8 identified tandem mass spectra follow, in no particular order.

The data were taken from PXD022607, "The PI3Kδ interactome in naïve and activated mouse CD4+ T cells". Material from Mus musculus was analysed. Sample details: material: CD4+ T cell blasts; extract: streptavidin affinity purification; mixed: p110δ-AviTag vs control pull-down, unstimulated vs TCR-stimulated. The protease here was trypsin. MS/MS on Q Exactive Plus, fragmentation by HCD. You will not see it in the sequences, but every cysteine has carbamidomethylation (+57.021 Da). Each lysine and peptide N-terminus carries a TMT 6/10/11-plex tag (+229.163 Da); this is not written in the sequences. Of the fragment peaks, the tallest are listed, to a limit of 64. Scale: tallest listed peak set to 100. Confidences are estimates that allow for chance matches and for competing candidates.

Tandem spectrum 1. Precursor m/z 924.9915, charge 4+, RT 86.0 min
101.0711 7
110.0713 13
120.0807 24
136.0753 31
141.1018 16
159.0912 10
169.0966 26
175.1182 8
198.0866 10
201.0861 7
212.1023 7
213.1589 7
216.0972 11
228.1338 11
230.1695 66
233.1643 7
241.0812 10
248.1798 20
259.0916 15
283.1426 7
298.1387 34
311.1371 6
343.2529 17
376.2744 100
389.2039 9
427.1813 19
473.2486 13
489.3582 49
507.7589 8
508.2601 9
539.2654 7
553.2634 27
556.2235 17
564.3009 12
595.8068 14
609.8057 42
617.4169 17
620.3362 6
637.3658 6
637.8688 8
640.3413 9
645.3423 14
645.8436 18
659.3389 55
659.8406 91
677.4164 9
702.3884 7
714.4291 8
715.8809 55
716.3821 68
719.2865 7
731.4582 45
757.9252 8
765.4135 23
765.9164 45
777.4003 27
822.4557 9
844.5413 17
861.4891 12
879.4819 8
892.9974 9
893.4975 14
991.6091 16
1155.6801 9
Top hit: LHCHPACLVLVLNTQPAEEEYFINQLK as its M+2 isotope [very likely, 90%]; or LHCHPACLVLVLN[Deamidated]TQPAEEEYFINQLK as its M+1 isotope [long shot, 10%]
Deamidation and a 13C precursor both add about 1 Da.
Bond coverage: 15 of 26
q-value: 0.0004
Neutral mass: 3695.937 Da (M+2 peak)
Residues the ladder does not order: H2-C3, P5-A6, L12-Y21
Assignments for the first candidate: {"101.0711": "Imm-Q", "110.0713": "Imm-H", "120.0807": "Imm-F", "136.0753": "Imm-Y", "141.1018": "internal PA-CO", "169.0966": "internal PA", "198.0866": "internal NT-H2O", "201.0861": "internal AE", "213.1589": "internal LV", "216.0972": "internal NT", "228.1338": "internal LN", "230.1695": "tag ion", "241.0812": "internal EE-H2O", "259.0916": "internal EE", "283.1426": "internal YF-CO", "298.1387": "internal PAE", "311.1371": "internal YF", "343.2529": "b(1)", "376.2744": "y(1)", "389.2039": "b(4)++", "427.1813": "internal PAEE", "473.2486": "b(6)++", "489.3582": "y(2)", "553.2634": "b(7)++", "556.2235": "internal PAEEE", "609.8057": "b(8)++", "617.4169": "y(3)", "640.3413": "b(3)", "659.3389": "b(9)++", "659.8406": "b(9)++ isotope", "714.4291": "y(4)-NH3", "715.8809": "b(10)++", "716.3821": "b(10)++ isotope", "719.2865": "internal PAEEEY", "731.4582": "y(4)", "765.4135": "b(11)++", "765.9164": "b(11)++ isotope", "777.4003": "b(4)", "844.5413": "y(5)", "991.6091": "y(6)"}

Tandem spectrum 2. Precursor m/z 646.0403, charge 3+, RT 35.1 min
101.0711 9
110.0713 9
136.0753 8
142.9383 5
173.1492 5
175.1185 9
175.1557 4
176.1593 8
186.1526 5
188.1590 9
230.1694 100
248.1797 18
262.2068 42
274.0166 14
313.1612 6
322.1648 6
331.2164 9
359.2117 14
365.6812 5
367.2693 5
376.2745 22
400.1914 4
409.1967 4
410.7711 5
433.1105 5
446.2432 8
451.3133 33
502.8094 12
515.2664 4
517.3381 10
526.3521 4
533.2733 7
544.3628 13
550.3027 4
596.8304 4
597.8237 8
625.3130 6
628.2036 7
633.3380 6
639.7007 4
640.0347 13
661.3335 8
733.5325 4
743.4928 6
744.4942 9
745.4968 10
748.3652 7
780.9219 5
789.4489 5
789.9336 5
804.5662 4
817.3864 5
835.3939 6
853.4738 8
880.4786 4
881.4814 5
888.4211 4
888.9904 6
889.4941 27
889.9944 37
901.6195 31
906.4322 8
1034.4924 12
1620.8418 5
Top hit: ESSQSSAQPAKK as its M+1 isotope [near certain, 99%]
Bond coverage: 11 of 11
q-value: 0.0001
Neutral mass: 1935.099 Da (M+1 peak)
Residues the ladder does not order: none
Assignments: {"101.0711": "Imm-Q", "230.1694": "tag ion", "331.2164": "a(1)", "359.2117": "b(1)", "367.2693": "y(2)++", "376.2745": "y(1)", "446.2432": "b(2)", "451.3133": "y(4)++", "515.2664": "b(3)-H2O", "526.3521": "internal PAK", "533.2733": "b(3)", "633.3380": "a(4)", "639.7007": "p-H2O+++", "640.0347": "p-NH3+++", "661.3335": "b(4)", "733.5325": "y(2)", "748.3652": "b(5)", "804.5662": "y(3)", "817.3864": "b(6)-H2O", "835.3939": "b(6)", "888.4211": "b(7)-H2O", "901.6195": "y(4)", "906.4322": "b(7)", "1034.4924": "b(8)"}

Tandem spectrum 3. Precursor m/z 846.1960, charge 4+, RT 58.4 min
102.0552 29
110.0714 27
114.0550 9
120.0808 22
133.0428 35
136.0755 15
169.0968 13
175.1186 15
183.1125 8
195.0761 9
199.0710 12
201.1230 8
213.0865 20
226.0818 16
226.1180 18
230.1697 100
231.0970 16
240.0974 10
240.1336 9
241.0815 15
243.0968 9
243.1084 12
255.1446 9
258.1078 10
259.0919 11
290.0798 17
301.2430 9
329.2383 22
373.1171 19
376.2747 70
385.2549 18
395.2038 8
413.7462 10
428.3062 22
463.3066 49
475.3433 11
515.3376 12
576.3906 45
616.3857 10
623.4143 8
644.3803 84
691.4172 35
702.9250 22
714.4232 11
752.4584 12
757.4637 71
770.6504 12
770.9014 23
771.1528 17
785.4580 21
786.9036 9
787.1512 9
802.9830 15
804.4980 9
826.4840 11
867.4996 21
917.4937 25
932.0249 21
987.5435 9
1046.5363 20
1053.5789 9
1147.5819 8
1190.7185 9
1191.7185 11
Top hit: VVSEICETENQEETVKENLDLSK as its M+1 isotope [very likely, 90%]; or VVSEICETEN[Deamidated]QEETVKENLDLSK [long shot, 5%]
Deamidation and a 13C precursor both add about 1 Da.
Bond coverage: 18 of 22
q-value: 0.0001
Neutral mass: 3380.755 Da (M+1 peak)
Residues the ladder does not order: E9-Q11, K16-N18
Assignments for the first candidate: {"102.0552": "Imm-E", "133.0428": "Imm-C(cam)", "183.1125": "internal TV-H2O", "201.1230": "internal TV", "213.0865": "internal ET-H2O", "230.1697": "tag ion", "231.0970": "internal ET", "240.0974": "internal QE-H2O", "241.0815": "internal EE-H2O", "243.1084": "internal NQ", "258.1078": "internal QE", "259.0919": "internal EE", "290.0798": "internal CE", "301.2430": "a(1)", "329.2383": "b(1)", "376.2747": "y(1)", "428.3062": "b(2)", "463.3066": "y(2)", "515.3376": "b(3)", "576.3906": "y(3)", "616.3857": "a(4)", "644.3803": "b(4)", "691.4172": "y(4)", "702.9250": "y(8)++", "752.4584": "y(9)++", "757.4637": "b(5)", "802.9830": "y(10)++", "804.4980": "y(5)", "867.4996": "y(11)++", "917.4937": "b(6)", "932.0249": "y(12)++", "987.5435": "y(13)-NH3++", "1046.5363": "b(7)", "1147.5819": "b(8)"}

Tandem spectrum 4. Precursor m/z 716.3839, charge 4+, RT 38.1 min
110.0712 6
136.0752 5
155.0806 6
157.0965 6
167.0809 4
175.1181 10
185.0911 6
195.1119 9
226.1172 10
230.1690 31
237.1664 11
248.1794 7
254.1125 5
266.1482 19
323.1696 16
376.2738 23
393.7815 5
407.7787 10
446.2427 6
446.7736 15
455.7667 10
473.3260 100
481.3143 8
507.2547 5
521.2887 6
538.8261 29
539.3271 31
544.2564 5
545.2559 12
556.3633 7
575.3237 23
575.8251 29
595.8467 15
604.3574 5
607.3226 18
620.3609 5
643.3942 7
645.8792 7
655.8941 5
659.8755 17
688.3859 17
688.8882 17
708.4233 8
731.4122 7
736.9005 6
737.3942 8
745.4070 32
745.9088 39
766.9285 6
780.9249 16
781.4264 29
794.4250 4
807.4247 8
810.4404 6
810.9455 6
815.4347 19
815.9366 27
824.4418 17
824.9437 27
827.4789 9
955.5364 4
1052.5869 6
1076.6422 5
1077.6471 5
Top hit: KNLFDNQGNASPPAGPSSM[Oxidation]PK as its M+2 isotope [near certain, 99%]
Bond coverage: 14 of 20
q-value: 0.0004
Neutral mass: 2861.506 Da (M+2 peak)
Residues the ladder does not order: K1-L3, P12-G15
Assignments: {"155.0806": "internal GP", "157.0965": "internal SP-CO", "167.0809": "internal SP-H2O", "185.0911": "internal SP", "195.1119": "internal PP", "226.1172": "internal PAG", "230.1690": "tag ion", "237.1664": "y(2)++", "266.1482": "internal PPA", "323.1696": "internal PPAG", "376.2738": "y(1)", "407.7787": "b(3)++", "446.2427": "y(6)++", "473.3260": "y(2)", "481.3143": "b(4)++", "507.2547": "internal PPAGPS", "538.8261": "b(5)++", "539.3271": "b(5)++ isotope", "556.3633": "y(3)-CH4SO", "575.3237": "y(10)-CH4SO++", "575.8251": "y(10)-CH4SO++ isotope", "595.8467": "b(6)++", "607.3226": "y(10)++", "620.3609": "y(3)", "643.3942": "y(4)-CH4SO", "659.8755": "b(7)++", "688.3859": "b(8)++", "688.8882": "b(8)++ isotope", "736.9005": "b(9)-NH3++", "745.4070": "b(9)++", "745.9088": "b(9)++ isotope", "780.9249": "b(10)++", "781.4264": "b(10)++ isotope", "794.4250": "y(5)", "815.4347": "b(11)-H2O++", "815.9366": "b(11)-H2O++ isotope", "824.4418": "b(11)++", "824.9437": "b(11)++ isotope", "827.4789": "y(6)-CH4SO", "955.5364": "y(8)-CH4SO", "1052.5869": "y(9)-CH4SO", "1076.6422": "b(5)", "1077.6471": "b(5) isotope"}

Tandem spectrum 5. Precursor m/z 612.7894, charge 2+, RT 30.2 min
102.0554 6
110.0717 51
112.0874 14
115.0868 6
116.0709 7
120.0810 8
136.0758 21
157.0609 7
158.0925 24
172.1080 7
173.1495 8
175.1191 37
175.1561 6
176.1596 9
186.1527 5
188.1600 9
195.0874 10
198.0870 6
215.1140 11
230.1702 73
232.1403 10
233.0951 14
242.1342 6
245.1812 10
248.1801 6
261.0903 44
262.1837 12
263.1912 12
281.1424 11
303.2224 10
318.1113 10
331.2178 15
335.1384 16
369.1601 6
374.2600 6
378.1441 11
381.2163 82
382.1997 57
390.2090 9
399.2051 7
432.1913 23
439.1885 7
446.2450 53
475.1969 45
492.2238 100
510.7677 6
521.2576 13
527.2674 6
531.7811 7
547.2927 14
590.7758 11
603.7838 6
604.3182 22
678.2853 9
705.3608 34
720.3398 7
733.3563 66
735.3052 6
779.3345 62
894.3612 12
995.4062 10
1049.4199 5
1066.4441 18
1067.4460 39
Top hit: TDTGEPM[Dioxidation]GR [very likely, 90%]
Bond coverage: 7 of 8
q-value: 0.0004
Neutral mass: 1223.564 Da
Residues the ladder does not order: P6-M7
Assignments: {"102.0554": "Imm-E", "112.0874": "Imm-R-NH3", "158.0925": "y(1)-NH3", "175.1191": "y(1)", "215.1140": "y(2)-NH3", "230.1702": "tag ion", "232.1403": "y(2)", "233.0951": "internal PM[Dioxidation]-CO", "261.0903": "internal PM[Dioxidation]", "303.2224": "a(1)", "318.1113": "internal PM[Dioxidation]G", "331.2178": "b(1)", "378.1441": "y(3)-NH3", "446.2450": "b(2)", "475.1969": "y(4)-NH3", "492.2238": "y(4)", "547.2927": "b(3)", "603.7838": "p-H2O++", "604.3182": "b(4)", "678.2853": "y(6)", "705.3608": "a(5)", "733.3563": "b(5)", "779.3345": "y(7)", "894.3612": "y(8)"}

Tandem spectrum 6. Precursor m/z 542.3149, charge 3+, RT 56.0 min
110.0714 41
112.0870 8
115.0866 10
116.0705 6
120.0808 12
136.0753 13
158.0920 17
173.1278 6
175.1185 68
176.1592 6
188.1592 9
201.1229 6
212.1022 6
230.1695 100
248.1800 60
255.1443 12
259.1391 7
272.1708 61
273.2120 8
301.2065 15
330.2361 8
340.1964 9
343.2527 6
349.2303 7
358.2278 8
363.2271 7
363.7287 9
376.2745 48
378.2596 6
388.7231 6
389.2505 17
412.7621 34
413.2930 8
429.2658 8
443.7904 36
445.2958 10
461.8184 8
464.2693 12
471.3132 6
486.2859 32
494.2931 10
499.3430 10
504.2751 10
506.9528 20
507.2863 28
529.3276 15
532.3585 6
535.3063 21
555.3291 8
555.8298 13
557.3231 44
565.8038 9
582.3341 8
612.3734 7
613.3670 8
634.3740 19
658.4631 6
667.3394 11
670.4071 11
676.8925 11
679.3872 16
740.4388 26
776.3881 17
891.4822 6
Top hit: AYAVVGGPPGGPPVR as its M+2 isotope [very likely, 95%]
Bond coverage: 8 of 14
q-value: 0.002
Neutral mass: 1623.923 Da (M+2 peak)
Residues the ladder does not order: V5-G7, G10-V14
Assignments: {"112.0870": "Imm-R-NH3", "136.0753": "Imm-Y", "158.0920": "y(1)-NH3", "175.1185": "y(1)", "230.1695": "tag ion", "273.2120": "a(1)", "301.2065": "b(1)", "340.1964": "y(7)++", "388.7231": "y(8)++", "464.2693": "b(2)", "535.3063": "b(3)", "582.3341": "y(6)", "634.3740": "b(4)", "679.3872": "y(7)"}

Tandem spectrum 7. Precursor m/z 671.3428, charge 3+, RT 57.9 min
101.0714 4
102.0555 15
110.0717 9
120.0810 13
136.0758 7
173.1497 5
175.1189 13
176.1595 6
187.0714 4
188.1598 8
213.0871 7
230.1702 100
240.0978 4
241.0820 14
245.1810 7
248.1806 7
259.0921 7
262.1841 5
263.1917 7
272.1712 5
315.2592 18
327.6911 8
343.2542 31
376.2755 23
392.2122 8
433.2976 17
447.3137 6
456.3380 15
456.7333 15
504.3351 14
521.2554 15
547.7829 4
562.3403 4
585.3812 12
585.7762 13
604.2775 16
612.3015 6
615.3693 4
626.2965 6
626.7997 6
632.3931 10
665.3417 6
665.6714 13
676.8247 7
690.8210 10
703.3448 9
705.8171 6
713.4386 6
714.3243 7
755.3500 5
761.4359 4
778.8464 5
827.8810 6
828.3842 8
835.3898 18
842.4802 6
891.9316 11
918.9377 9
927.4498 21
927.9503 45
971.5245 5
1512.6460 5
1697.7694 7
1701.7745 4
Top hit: ILEQEEEEEQAGK with a sodium ion in place of a proton (+21.982 Da) (unlocalised) [very likely, 90%]
Neutral mass: 2011.007 Da
Assignments: {"101.0714": "Imm-Q", "102.0555": "Imm-E", "230.1702": "tag ion", "315.2592": "a(1)", "343.2542": "b(1)", "376.2755": "y(1)", "433.2976": "y(2)", "456.3380": "b(2)", "456.7333": "y(6)++", "504.3351": "y(3)", "521.2554": "y(7)++", "585.3812": "b(3)", "585.7762": "y(8)++", "615.3693": "y(4)-NH3", "632.3931": "y(4)", "665.3417": "p-H2O+++", "665.6714": "p-NH3+++", "705.8171": "y(10)-NH3++", "713.4386": "b(4)", "714.3243": "y(10)++", "761.4359": "y(5)", "778.8464": "y(11)++", "835.3898": "y(12)++", "842.4802": "b(5)", "971.5245": "b(6)"}

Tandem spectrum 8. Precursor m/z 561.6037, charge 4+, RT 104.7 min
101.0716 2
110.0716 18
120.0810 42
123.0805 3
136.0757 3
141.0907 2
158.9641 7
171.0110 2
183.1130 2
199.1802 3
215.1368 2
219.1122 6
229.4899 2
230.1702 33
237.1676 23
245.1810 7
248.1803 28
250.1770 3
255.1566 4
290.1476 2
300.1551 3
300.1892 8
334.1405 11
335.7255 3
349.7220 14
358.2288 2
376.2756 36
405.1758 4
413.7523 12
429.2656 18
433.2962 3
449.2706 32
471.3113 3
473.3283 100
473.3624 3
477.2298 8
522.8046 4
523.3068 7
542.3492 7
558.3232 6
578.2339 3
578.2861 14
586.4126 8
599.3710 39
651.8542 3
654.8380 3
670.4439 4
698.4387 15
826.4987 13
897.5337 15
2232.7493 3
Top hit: QALKRLVEEELPK as its M+3 isotope [near certain, 99%]
Bond coverage: 6 of 12
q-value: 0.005
Neutral mass: 2242.386 Da (M+3 peak)
Residues the ladder does not order: K4-E10
Assignments: {"101.0716": "Imm-Q", "230.1702": "tag ion", "237.1676": "y(2)++", "349.7220": "y(4)-NH3++", "358.2288": "b(1)", "376.2756": "y(1)", "429.2656": "b(2)", "473.3283": "y(2)", "542.3492": "b(3)", "586.4126": "y(3)"}